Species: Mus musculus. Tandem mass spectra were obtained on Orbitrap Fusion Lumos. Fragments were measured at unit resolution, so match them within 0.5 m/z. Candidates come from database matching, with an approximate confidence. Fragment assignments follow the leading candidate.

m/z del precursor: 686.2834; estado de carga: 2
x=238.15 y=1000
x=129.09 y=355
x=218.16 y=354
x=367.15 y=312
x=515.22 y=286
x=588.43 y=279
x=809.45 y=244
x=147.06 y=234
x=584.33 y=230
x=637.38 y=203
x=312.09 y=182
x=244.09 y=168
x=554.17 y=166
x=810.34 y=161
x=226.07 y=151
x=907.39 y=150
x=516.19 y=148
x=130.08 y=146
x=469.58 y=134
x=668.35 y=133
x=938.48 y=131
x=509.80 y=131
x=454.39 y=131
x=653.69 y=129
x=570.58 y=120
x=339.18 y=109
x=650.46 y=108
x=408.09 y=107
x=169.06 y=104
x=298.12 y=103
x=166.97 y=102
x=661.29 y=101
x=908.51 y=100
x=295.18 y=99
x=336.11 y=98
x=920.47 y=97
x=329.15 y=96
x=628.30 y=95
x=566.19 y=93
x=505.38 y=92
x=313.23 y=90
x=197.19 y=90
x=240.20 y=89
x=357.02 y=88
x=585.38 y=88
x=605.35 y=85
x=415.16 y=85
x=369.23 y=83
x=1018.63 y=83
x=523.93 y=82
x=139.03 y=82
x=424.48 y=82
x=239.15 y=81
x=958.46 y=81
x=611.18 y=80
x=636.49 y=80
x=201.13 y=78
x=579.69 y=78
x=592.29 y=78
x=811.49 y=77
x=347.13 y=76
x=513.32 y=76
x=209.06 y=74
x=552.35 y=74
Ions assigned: [(147.06, "y1+"), (218.16, "y2+"), (347.13, "y3+"), (515.22, "y5+"), (810.34, "y7+"), (907.39, "y8+"), (454.39, "y8++"), (336.11, "b3+"), (513.32, "b9++"), (129.09, "y1-H2O+"), (201.13, "y2-NH3+"), (329.15, "y3-H2O+"), (584.33, "y6-H3PO4+"), (809.45, "y8-H3PO4+"), (938.48, "y9-H3PO4+"), (166.97, "b2-H3PO4+"), (238.15, "b3-H3PO4+"), (367.15, "b4-H3PO4+"), (592.29, "b6-H3PO4+"), (637.38, "parent-H3PO4++"), (585.38, "y6-H3PO4+ isotope"), (811.49, "y7+ isotope"), (908.51, "y8+ isotope")]
Match: S[Phospho]PAEPKS[Phospho]PAEAK - 99%
Elemental formula: C52H88N14O25P2
Theoretical neutral mass: 1370.5520 Da
Precursor error: +0.2 ppm
Share of listed intensity explained: 51%
Source protein: Neurofilament heavy polypeptide (Nefh, P19246)
Precursor neutral mass: 1370.552 Da